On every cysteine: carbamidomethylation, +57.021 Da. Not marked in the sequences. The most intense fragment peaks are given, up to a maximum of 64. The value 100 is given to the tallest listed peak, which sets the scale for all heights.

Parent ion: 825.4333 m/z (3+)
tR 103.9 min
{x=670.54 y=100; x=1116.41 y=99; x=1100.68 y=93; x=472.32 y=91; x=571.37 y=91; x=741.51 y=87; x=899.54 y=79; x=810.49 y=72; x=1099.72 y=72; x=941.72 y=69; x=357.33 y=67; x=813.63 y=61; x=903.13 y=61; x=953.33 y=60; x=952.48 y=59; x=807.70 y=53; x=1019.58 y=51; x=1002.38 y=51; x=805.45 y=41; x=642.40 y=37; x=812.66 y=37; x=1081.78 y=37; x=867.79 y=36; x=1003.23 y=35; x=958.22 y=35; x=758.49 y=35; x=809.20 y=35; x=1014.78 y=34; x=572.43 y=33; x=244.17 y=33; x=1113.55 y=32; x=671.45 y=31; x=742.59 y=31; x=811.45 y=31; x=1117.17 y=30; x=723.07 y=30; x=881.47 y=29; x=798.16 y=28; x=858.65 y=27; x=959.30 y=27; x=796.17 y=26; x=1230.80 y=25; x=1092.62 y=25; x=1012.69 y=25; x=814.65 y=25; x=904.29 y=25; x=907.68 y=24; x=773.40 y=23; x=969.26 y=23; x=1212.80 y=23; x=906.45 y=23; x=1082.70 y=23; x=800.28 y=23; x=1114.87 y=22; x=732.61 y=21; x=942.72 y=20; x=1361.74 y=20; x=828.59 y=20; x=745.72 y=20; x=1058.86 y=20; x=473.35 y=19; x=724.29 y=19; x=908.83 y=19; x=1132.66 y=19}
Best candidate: VALTDAASVASLMMTAEAAVVDLPK, 99%
Modified residues: none
Calculated mass: 2473.2808 Da
Error: -1.1 ppm
Share of listed intensity explained: 59%
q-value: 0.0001
Measured neutral mass: 2473.278 Da
Residues the ladder does not order: V1-A7, S8-V9, S11-L12, P24-K25
Fragment ions:
244.17: y2 +PK
357.33: y3 +L
472.32: y4 +D
670.54: y6 +VV
741.51: y7 +A
812.66: y8 +A
941.72: y9 +E
1012.69: y10 +A
1113.55: y11 +T
642.40: b7
828.59: b9 +SV
899.54: b10 +A
1099.72: b12 +SL
1230.80: b13 +M
1361.74: b14 +M
867.79: b18 2+
903.13: b19 2+ +A
1002.38: b21 2+ +VV
1116.41: b23 2+ +DL
810.49: b9-H2O
881.47: b10-H2O
723.07: b15-H2O 2+
758.49: b16-H2O 2+
858.65: b18-H2O 2+
571.37: y5 or b6
952.48: y19 2+ or b20 2+
473.35: y4 13C
671.45: y6 13C
742.59: y7 13C
811.45: b9-H2O 13C
942.72: y9 13C

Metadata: Taxonomy: Trypanosoma brucei brucei TREU927. Experimental condition: strain: TREU927; material: affinity-purified mitoribosomal small subunit assembly intermediate. Proteolytic enzyme: trypsin. Recorded on LTQ Orbitrap Elite. Fragment masses are of low resolution, good to about 0.5 m/z.